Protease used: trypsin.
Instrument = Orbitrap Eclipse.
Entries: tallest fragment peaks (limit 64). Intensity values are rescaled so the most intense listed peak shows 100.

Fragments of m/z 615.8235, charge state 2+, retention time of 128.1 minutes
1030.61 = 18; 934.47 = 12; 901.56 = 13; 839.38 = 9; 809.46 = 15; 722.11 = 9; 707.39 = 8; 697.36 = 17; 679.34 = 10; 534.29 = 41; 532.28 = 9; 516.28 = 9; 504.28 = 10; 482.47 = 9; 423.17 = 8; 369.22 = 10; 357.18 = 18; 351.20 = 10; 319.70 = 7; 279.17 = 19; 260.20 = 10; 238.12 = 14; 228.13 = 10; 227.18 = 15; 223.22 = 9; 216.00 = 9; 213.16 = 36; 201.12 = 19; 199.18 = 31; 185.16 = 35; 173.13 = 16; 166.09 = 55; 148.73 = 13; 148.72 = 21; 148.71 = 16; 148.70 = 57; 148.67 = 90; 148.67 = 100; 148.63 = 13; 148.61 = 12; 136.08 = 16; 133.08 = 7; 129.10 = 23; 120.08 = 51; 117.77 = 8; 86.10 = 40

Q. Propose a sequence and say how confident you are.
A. LVFSSYPGTIF, 0.99

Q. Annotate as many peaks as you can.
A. 166.09 y_1; 120.08 Imm-F; 534.29 b_5; 86.10 Imm-L/I; 213.16 b_2; 185.16 a_2; 279.17 y_2; 697.36 b_6; 136.08 Imm-Y; 934.47 b_9-H2O; 679.34 b_6-H2O; 516.28 b_5-H2O

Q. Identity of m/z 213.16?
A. mz=213.16; ion=b_2; description=the first 2 residues (LV), charge 1+

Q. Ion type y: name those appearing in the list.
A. y1 and y2.

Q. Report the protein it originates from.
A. Putative phospholipase B-like 2 (PLBD2, Q8NHP8), residues 297 to 307.

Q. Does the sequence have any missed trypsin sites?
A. Zero.